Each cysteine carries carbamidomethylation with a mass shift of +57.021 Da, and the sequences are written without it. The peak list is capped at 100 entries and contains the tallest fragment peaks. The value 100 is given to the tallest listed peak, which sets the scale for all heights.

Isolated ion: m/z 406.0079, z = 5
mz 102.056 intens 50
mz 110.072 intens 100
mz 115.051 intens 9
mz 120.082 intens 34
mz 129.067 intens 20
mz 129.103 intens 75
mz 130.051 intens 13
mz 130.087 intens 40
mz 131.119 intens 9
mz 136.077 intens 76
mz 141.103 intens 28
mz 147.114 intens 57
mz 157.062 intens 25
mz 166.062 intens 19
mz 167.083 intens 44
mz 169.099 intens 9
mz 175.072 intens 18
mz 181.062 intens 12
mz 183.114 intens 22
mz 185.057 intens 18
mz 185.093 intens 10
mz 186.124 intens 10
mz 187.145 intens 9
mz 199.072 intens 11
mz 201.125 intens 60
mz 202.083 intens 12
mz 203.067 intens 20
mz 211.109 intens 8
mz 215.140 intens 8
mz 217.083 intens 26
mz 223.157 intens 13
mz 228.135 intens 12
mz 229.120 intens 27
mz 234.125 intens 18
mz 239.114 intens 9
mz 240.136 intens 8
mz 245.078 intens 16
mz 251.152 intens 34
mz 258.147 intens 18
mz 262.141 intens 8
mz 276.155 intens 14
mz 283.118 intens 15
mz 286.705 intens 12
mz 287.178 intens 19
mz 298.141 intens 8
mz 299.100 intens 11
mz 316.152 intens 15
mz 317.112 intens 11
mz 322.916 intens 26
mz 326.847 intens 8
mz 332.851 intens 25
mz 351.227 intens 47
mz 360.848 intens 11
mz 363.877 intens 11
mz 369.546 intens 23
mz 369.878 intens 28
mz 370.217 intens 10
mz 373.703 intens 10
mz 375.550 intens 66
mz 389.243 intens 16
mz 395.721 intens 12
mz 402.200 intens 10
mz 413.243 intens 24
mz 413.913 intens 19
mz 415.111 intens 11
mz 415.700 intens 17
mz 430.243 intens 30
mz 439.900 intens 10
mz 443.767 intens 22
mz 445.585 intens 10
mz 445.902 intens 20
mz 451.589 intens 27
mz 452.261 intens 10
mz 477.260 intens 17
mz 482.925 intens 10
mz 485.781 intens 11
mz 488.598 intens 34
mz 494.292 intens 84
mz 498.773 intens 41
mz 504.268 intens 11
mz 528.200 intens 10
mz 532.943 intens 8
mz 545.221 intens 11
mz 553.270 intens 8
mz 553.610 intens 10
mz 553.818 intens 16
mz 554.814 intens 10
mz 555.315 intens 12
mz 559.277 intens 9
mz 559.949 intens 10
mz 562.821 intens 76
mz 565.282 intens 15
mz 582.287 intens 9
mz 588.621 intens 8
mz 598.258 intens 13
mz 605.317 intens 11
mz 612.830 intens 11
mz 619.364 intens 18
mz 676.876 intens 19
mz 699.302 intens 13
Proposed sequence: LN(deam)SNDEDIHTANERRLK [favoured]; alternatively LNSN(deam)DEDIHTANERRLK [outside chance]
Protein match: Argininosuccinate lyase (ASL, P04424)
Location: 81-97
Species: Homo sapiens
Neutral mass: 2025.003 Da
Fragment annotation, taking the likeliest candidate: imm. E (102.056), imm. H (110.072), y1-H2O (129.103), y1-NH3 (130.087), y1 (147.114), a2 (201.125), b2-H2O (211.109), b2 (229.120), y4²⁺ (286.705), b3-H2O (298.141), int(N(deam)SN-H2O) (299.100), b3 (316.152), int(N(deam)SN) (317.112), y5²⁺ (351.227), y9³⁺ (375.550), y10³⁺ (413.243), y7²⁺ (443.767), y11³⁺ (451.589), y8-NH3²⁺ (485.781), y8²⁺ (494.292), b5-NH3 (528.200), y13³⁺ (532.943), b5 (545.221), y9-H2O²⁺ (553.818), y9²⁺ (562.821), y10²⁺ (619.364), y11²⁺ (676.876)

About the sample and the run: The origin of the sample is Homo sapiens. The sample: material: colorectal tissue, microdissected cells (FFPE); clinical group: adenoma. The sample was digested using trypsin. MS/MS fragmentation: HCD.